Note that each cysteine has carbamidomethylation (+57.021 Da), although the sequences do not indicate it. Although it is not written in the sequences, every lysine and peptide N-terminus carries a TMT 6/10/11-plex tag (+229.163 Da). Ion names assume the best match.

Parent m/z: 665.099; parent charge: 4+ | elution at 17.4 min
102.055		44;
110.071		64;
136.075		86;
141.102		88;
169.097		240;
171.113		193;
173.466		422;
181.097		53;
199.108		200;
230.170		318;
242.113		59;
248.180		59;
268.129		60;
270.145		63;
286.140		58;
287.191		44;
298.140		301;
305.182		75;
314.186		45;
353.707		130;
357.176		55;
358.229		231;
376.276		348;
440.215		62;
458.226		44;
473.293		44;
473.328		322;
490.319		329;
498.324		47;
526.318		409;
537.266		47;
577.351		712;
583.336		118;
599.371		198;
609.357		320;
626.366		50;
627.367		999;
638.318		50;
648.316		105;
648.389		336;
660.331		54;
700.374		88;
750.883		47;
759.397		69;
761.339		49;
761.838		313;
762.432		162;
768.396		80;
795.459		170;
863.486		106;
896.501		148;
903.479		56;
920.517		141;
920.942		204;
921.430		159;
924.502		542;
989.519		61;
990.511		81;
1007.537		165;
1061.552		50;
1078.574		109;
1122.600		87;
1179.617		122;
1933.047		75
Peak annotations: 102.055 E immonium, 141.102 internal AP-CO, 169.097 internal AP, 171.113 internal TP-CO, 181.097 internal TP-H2O, 199.108 internal TP, 230.170 cleaved tag, 268.129 internal PTS-H2O, 270.145 internal PAT, 286.140 internal PTS, 287.191 b1, 298.140 internal PAE, 357.176 internal PTSA, 358.229 b2, 376.276 y1, 458.226 internal PTSAT, 473.293 y2-NH3, 490.319 y2, 498.324 a4, 526.318 b4, 577.351 y3, 599.371 a5, 609.357 b5-H2O, 627.367 b5, 648.389 y4, 759.397 y14-H2O^2, 762.432 y5, 768.396 y14^2, 795.459 b7, 863.486 y6, 896.501 a8, 903.479 y7-NH3, 924.502 b8, 989.519 y8-H2O, 990.511 y8-NH3, 1007.537 y8, 1061.552 y9-NH3, 1078.574 y9, 1122.600 b10, 1179.617 y10
Top candidate: GAPATPAEPTPTSATASGTNASNK
Match confidence: 99%
Lower-ranked matches: none in contention
PTMs: only the fixed ones
Monoisotopic mass: 2656.3710 Da
Bond coverage: 16 of 23
Protein's organism: Chaetomium thermophilum

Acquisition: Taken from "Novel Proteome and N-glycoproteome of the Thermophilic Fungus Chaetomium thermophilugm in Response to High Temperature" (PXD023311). Sampled organism(s): Thermochaetoides thermophila. Sample details: strain: CGMCC 3.17990; material: mycelium; medium: CCM medium; time: 3 days growth; temperature: 30, 50 and 55 °C mixed in one TMT set; fraction: 1. Protease used: trypsin. Recorded with HCD fragmentation (instrument: Q Exactive Plus).